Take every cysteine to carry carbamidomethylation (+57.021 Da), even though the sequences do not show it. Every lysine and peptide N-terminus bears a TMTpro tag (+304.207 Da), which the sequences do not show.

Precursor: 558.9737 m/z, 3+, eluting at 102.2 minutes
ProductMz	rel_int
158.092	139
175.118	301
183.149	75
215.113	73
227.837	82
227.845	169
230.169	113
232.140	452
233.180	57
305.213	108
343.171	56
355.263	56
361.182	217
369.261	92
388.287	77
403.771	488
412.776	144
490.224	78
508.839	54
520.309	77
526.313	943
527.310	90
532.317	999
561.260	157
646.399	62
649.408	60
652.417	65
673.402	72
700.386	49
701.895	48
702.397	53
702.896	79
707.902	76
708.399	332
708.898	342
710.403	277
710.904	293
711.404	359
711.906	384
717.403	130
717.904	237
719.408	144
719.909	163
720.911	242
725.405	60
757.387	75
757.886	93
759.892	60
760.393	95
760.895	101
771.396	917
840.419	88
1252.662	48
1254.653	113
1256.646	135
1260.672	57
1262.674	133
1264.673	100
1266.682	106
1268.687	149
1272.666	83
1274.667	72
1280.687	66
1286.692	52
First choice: KS[+79.9663]PLAEEGR, confident
Chemical formula: C57[13C]14H122N15[15N]4O24P | Calculated monoisotopic mass: 1673.8999 Da | Error: -0.4 ppm | Explained intensity: 38% | Bonds covered: 7 of 8 | Protein match: La-related protein 6 (LARP6, Q9BRS8) | Measured neutral mass: 1673.899 Da
Peaks accounted for: y1-NH3+ at 158.092; y1+ at 175.118; y2-NH3+ at 215.113; y2+ at 232.140; whole tag at 305.213; y3-H2O+ at 343.171; y3+ at 361.182; b1++ at 369.261; b2-H3PO4++ at 403.771; y4+ at 490.224; b4-H3PO4++ at 508.839; parent-H3PO4+++ at 526.313; y5+ at 561.260; b7-H3PO4++ at 673.402; y7+ at 771.396; y8-H3PO4+ at 840.419

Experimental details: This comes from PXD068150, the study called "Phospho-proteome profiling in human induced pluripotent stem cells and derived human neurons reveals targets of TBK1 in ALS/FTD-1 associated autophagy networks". organism=Homo sapiens. Experimental condition: method: TMTpro 18-plex, Orbitrap HCD MS2. enzyme=trypsin. Fragmentation mode: HCD.